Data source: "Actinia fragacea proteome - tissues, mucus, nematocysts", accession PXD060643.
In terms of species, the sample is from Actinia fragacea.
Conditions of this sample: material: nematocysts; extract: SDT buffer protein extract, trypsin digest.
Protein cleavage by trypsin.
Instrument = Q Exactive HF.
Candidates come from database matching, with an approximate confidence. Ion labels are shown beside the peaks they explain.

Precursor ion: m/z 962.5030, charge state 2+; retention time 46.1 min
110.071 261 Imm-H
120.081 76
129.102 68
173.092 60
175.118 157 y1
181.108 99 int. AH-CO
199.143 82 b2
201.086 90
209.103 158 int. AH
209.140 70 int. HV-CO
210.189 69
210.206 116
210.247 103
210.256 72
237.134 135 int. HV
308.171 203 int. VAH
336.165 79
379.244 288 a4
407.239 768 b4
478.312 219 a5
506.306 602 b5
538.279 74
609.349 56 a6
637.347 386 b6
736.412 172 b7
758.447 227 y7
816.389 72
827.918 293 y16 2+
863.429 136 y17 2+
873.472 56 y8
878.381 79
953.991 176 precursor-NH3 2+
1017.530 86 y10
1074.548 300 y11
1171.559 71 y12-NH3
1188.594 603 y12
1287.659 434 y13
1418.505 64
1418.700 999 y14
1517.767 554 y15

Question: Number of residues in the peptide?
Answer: The peptide has 19 residues.

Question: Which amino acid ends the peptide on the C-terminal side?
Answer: Arginine (R)

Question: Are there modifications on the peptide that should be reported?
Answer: No modifications to list.

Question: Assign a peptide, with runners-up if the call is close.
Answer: {"VVAHVMVNGGSDAASLLQR": "almost certain, 99%"}

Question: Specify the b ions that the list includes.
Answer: b2, b4, b5, b6 and b7.

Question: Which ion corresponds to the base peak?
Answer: At m/z 1418.700 the ion is y14, which denotes the last 14 residues (MVNGGSDAASLLQR), charge 1+.

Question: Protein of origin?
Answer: Basic proline-rich protein-like (LOC116304569, A0A6P8IVP7, Actinia tenebrosa), residues 262 to 280.